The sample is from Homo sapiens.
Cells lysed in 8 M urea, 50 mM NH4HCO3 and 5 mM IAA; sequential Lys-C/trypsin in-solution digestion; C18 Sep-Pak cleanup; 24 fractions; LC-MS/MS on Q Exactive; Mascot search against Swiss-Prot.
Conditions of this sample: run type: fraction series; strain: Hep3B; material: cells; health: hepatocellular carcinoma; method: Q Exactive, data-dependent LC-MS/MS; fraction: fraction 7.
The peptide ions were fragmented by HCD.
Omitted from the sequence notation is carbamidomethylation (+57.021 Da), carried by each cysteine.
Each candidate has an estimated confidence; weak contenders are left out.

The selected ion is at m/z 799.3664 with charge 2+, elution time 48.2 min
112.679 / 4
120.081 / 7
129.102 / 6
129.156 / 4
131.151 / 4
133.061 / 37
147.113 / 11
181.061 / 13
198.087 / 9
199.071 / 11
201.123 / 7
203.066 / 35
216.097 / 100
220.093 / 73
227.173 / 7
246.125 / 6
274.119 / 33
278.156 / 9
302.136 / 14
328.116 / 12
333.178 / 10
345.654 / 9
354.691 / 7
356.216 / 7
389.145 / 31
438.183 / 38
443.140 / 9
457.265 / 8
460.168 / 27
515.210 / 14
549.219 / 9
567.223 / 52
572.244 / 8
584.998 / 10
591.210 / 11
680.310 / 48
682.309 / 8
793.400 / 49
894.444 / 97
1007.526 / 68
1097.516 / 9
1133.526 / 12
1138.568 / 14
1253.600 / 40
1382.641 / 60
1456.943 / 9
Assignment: SQEDMLTLLECMK (near certain)
Mods: only the fixed ones; Molecular formula: C65H112N16O24S3; Precursor error: -0.9 ppm; Protein match: Nucleolar transcription factor 1 (UBTF, P17480); Position in protein: 23-35; Neutral mass: 1596.718 Da; Residues the ladder does not order: S1-Q2
Peaks accounted for: 129.102 y1-H2O; 147.113 y1; 198.087 b2-H2O; 199.071 b2-NH3; 216.097 b2; 278.156 y2; 328.116 b3-NH3; 356.216 int(LLE); 438.183 y3; 443.140 b4-NH3; 457.265 int(TLLE); 460.168 b4; 549.219 y4-H2O; 567.223 y4; 591.210 b5; 680.310 y5; 793.400 y6; 894.444 y7; 1007.526 y8; 1138.568 y9; 1253.600 y10; 1382.641 y11